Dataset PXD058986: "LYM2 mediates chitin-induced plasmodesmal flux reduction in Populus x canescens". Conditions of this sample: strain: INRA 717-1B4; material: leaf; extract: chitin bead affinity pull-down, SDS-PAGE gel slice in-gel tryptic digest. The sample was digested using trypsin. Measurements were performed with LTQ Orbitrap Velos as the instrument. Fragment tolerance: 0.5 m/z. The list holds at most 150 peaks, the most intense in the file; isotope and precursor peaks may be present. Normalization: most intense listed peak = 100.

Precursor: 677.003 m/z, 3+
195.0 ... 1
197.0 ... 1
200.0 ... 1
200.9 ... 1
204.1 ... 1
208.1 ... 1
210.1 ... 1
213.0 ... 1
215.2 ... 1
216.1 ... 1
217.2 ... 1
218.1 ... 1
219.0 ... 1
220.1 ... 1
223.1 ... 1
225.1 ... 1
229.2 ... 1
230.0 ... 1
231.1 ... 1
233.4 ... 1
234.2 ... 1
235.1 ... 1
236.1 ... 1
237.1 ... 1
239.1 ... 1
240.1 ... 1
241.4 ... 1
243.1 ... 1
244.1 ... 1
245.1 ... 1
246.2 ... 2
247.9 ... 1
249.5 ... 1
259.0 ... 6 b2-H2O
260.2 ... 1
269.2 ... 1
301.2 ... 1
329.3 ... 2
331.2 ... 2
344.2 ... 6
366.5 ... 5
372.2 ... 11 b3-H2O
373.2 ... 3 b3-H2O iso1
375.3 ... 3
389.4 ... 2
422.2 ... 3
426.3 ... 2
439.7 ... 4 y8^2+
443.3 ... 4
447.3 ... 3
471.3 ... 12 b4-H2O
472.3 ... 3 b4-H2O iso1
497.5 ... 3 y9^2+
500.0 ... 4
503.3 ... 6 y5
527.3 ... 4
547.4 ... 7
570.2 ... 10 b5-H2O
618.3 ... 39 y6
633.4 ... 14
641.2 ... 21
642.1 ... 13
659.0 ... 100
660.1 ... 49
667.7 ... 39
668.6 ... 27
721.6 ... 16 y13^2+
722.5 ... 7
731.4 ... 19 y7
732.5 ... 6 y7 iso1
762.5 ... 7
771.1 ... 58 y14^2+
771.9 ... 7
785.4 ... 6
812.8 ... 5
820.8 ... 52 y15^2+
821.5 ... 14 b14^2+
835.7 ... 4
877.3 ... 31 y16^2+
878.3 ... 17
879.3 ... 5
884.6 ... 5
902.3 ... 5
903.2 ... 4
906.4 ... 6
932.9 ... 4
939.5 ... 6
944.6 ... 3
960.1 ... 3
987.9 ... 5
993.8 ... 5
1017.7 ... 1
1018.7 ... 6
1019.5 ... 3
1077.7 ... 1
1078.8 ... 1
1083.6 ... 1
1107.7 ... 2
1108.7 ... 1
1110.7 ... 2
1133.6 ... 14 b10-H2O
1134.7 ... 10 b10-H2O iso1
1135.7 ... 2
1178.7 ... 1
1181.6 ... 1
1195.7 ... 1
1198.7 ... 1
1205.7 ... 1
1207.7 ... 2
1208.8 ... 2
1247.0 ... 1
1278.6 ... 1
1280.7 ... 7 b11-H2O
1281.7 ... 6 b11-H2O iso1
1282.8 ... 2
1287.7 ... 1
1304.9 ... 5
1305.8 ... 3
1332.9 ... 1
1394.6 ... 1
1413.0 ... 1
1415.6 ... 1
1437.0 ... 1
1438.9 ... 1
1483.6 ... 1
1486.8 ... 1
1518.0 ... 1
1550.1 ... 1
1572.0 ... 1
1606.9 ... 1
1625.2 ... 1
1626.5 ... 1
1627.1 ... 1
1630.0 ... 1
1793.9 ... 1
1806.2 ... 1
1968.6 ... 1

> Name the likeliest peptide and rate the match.
EM(ox)IVVHPDVDFLDDIAGK
Reliability: 99%
Could also be: none

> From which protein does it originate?
Uncharacterized protein (POPTR_017G033200v4, A0ACC0RRK4, Populus trichocarpa), residues 873 to 890; number of other genes with the same peptide: 4.

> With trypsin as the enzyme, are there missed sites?
No site was missed.

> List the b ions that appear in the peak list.
b14.